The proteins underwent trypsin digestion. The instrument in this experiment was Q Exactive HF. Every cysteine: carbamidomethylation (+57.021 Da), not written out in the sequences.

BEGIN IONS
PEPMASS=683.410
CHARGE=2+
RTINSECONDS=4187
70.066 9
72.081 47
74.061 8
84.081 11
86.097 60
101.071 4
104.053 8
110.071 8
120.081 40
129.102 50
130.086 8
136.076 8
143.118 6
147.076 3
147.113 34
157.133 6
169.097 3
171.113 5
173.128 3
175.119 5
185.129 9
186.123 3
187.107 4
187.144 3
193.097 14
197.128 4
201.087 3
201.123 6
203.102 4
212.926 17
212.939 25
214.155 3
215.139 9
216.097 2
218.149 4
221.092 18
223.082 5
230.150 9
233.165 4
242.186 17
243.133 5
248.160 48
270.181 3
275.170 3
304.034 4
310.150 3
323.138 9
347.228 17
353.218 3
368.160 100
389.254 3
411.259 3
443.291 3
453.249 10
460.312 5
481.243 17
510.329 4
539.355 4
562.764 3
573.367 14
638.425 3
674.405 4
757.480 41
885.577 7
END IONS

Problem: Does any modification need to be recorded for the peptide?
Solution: None.

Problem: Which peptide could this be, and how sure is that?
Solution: GYFIKPTVIVTK, firm, 99%

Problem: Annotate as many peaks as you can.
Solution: [(70.066, "imm P"), (72.081, "imm V"), (74.061, "imm T"), (84.081, "imm K-NH3"), (86.097, "imm L/I"), (120.081, "imm F"), (129.102, "y1-H2O+"), (130.086, "y1-NH3+"), (136.076, "imm Y"), (147.113, "y1+"), (173.128, "int(TV-CO)"), (193.097, "a2+"), (201.123, "int(TV)"), (221.092, "b2+"), (230.150, "y2-H2O+"), (242.186, "int(IK)"), (248.160, "y2+"), (347.228, "y3+"), (368.160, "b3+"), (389.254, "int(FIK)"), (411.259, "int(PTVI)"), (443.291, "y8++"), (453.249, "a4+"), (460.312, "y4+"), (481.243, "b4+"), (510.329, "int(PTVIV)"), (573.367, "y10++"), (674.405, "p-H2O++"), (757.480, "y7+"), (885.577, "y8+")]

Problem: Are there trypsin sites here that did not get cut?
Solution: No.